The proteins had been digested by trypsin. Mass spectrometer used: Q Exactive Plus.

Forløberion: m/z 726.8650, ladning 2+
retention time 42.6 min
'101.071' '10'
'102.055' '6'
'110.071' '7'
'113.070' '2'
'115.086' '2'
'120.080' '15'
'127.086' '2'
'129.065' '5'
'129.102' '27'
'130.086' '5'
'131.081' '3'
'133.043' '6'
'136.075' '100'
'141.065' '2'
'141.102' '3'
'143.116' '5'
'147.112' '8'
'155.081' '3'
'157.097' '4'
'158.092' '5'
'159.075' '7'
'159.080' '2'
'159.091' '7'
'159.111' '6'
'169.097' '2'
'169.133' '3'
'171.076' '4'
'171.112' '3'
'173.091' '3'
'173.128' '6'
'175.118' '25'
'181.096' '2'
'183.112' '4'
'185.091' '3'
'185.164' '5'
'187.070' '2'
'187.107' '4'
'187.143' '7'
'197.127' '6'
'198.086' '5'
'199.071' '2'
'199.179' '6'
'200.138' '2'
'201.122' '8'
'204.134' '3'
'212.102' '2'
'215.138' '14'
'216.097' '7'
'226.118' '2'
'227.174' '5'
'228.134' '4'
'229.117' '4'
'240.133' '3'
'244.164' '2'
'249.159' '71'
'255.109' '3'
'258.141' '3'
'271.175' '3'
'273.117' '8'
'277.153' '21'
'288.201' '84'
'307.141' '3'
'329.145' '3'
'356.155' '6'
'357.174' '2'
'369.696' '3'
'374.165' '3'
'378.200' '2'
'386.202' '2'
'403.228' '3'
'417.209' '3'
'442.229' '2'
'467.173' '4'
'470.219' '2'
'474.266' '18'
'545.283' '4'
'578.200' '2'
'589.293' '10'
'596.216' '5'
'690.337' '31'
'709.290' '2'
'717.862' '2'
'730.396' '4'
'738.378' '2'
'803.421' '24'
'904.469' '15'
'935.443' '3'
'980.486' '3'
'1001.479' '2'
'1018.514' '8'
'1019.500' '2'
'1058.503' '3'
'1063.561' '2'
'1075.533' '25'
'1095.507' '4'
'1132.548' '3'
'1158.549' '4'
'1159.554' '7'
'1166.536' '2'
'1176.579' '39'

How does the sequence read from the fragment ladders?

The uncharged mass of the precursor at m/z 726.8650 (2+) is 1451.715 Da.

y series, reading in from the C-terminus, initial value water plus a proton (19.018):
y1 175.118: +156.100 = R
y2 288.201: +113.083 = L/I
y3 403.228: +115.027 = D
y4 474.266: +71.038 = A
y5 589.293: +115.027 = D
y6 690.337: +101.044 = T
y7 803.421: +113.084 = L/I
y8 904.469: +101.048 = T
y9 1018.514: +114.045 = N
y10 1075.533: +57.019 = G
y11 1176.579: +101.046 = T
MH+ minus the last y ion: 276.14 = a mass that would fit L/I + Y

b series | from N-terminus | start H+ (1.007):
b2 277.153: +276.146 = a mass that would fit L/I + Y
b3 378.200: +101.047 = T

Combined: <276.146>TGNTLTDADLR. These steps give only the mass of each gap. Read L as L or I.

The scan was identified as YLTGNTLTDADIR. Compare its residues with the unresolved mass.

- YL: calculated 276.147, observed 276.146
Whole peptide: calculated 1451.726 Da, measured 1451.715.

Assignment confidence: 90%
Fragment ions:
| m/z | ion |
|---|---|
| 175.12 | y(1) |
| 288.20 | y(2) |
| 403.23 | y(3) |
| 474.27 | y(4) |
| 589.29 | y(5) |
| 690.34 | y(6) |
| 803.42 | y(7) |
| 904.47 | y(8) |
| 1018.51 | y(9) |
| 1075.53 | y(10) |
| 1176.58 | y(11) |
| 277.15 | b(2) |
| 378.20 | b(3) |
| 158.09 | y(1)-NH3 |
| 271.18 | y(2)-NH3 |
| 386.20 | y(3)-NH3 |
| 1001.48 | y(9)-NH3 |
| 1058.50 | y(10)-NH3 |
| 1159.55 | y(11)-NH3 |
| 417.21 | b(4)-H2O |
| 249.16 | a(2) |
| 717.86 | precursor-H2O++ |
| 131.08 | internal-TG-CO |
| 141.07 | internal-TG-H2O |
| 159.08 | internal-TG |
| 187.07 | internal-DA |
| 187.14 | internal-LT-CO |
| 197.13 | internal-LT-H2O |
| 198.09 | internal-NT-H2O |
| 201.12 | internal-DI-CO |
| 215.14 | internal-LT |
| 216.10 | internal-NT |
| 229.12 | internal-DI |
| 255.11 | internal-TGN-H2O |
| 273.12 | internal-TGN |
| 374.17 | internal-TGNT |
| 136.08 | immonium Y |